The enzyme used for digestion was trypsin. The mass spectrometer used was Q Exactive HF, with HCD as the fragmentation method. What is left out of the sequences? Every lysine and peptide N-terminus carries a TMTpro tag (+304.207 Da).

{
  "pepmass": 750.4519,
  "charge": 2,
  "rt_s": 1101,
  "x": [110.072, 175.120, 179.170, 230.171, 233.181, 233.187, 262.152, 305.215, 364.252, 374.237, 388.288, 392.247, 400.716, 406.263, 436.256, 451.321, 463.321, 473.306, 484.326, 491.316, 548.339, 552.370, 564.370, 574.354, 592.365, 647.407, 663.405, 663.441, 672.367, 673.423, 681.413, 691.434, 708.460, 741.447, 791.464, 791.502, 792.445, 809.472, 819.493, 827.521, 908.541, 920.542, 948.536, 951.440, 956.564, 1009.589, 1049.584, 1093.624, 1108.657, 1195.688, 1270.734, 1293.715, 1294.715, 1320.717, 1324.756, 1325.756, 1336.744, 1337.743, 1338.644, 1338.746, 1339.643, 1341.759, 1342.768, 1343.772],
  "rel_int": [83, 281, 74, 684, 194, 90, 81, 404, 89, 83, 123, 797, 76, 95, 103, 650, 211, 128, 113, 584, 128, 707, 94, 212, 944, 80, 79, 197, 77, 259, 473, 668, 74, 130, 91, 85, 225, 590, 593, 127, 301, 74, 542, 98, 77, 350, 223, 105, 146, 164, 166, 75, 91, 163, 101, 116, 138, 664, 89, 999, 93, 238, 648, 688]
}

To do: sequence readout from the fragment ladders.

Since the precursor at m/z 750.4519 has charge 2+, its neutral mass is 1498.889 Da.

The y series is read from the C-terminus and starts from water plus a proton (19.018):
y1 451.321: +432.303 = K(+304.21)
y2 552.370: +101.049 = T
y3 681.413: +129.043 = E
y4 809.472: +128.059 = Q
y5 908.541: +99.069 = V
y6 1009.589: +101.048 = T
y7 1108.657: +99.068 = V
Last y ion to MH+: 391.24 = S with the terminal +304.21

From a start of one proton (1.007), the b ions read from the N-terminal end:
b1 392.247: +391.240 = S with the terminal +304.21
b2 491.316: +99.069 = V
b3 592.365: +101.049 = T
b4 691.434: +99.069 = V
b5 819.493: +128.059 = Q
b6 948.536: +129.043 = E
b7 1049.584: +101.048 = T
MH+ less water exceeds the last b ion by 432.30, corresponding to K(+304.21)

For the matched peptide, SVTVQETK, the calculated mass is 1498.885 Da.

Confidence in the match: 0.99
Peak labels: y(1) 451.321; y(2) 552.370; y(3) 681.413; y(4) 809.472; y(5) 908.541; y(6) 1009.589; y(7) 1108.657; b(1) 392.247; b(2) 491.316; b(3) 592.365; b(4) 691.434; b(5) 819.493; b(6) 948.536; b(7) 1049.584; y(3)-H2O 663.405; y(4)-H2O 791.464; y(4)-NH3 792.445; b(2)-H2O 473.306; b(3)-H2O 574.354; b(4)-H2O 673.423; a(1) 364.252; a(2) 463.321; a(3) 564.370; a(4) 663.441; a(5) 791.502; a(6) 920.542; precursor-H2O++ 741.447; tag ion 305.215